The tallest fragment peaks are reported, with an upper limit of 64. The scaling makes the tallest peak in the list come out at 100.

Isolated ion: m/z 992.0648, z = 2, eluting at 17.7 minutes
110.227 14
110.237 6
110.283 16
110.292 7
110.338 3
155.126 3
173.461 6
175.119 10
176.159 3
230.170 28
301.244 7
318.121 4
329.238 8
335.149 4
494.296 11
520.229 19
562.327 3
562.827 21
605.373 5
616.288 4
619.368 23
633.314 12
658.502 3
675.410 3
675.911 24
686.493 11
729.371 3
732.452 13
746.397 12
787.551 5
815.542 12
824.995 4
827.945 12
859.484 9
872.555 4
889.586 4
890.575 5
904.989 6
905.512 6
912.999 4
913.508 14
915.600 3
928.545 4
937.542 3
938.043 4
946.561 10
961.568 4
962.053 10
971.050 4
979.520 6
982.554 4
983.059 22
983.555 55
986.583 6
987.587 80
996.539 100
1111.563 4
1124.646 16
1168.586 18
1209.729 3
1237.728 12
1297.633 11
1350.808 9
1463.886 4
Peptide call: (tmt)-VK(tmt)EGDHIIIGQC(cam)R
ID confidence: tentative, 50%
Lower-ranked matches: (tmt)-VK(tmt)EGDHLIIGQC(cam)R (tentative, 50%)
The sequence fits with Ile and with Leu.
Peak identities, taking the likeliest candidate:
110.227 14 ?
110.237 6 ?
110.283 16 ?
110.292 7 ?
110.338 3 ?
155.126 3 ?
173.461 6 ?
175.119 10 y(1)
176.159 3 ?
230.170 28 tag ion
301.244 7 a(1)
318.121 4 y(2)-NH3
329.238 8 b(1)
335.149 4 y(2)
494.296 11 ?
520.229 19 y(4)
562.327 3 ?
562.827 21 b(6)²⁺
605.373 5 ?
616.288 4 y(5)-NH3
619.368 23 b(7)²⁺
633.314 12 y(5)
658.502 3 a(2)
675.410 3 ?
675.911 24 b(8)²⁺
686.493 11 b(2)
729.371 3 y(6)-NH3
732.452 13 b(9)²⁺
746.397 12 y(6)
787.551 5 ?
815.542 12 b(3)
824.995 4 b(11)²⁺
827.945 12 y(12)²⁺
859.484 9 y(7)
872.555 4 b(4)
889.586 4 ?
890.575 5 ?
904.989 6 ?
905.512 6 ?
912.999 4 ?
913.508 14 ?
915.600 3 ?
928.545 4 ?
937.542 3 ?
938.043 4 ?
946.561 10 ?
961.568 4 ?
962.053 10 ?
971.050 4 ?
979.520 6 y(8)-NH3
982.554 4 ?
983.059 22 prec-H2O²⁺
983.555 55 prec-NH3²⁺
986.583 6 ?
987.587 80 b(5)
996.539 100 y(8)
1111.563 4 y(9)
1124.646 16 b(6)
1168.586 18 y(10)
1209.729 3 a(7)
1237.728 12 b(7)
1297.633 11 y(11)
1350.808 9 b(8)
1463.886 4 b(9)

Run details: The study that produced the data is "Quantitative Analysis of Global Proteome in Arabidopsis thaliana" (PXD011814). Sampled organism(s): Arabidopsis thaliana. The sample: material: seedling. The peptides come from proteins digested with trypsin. The mass spectrometer used was Q Exactive, with HCD as the fragmentation method.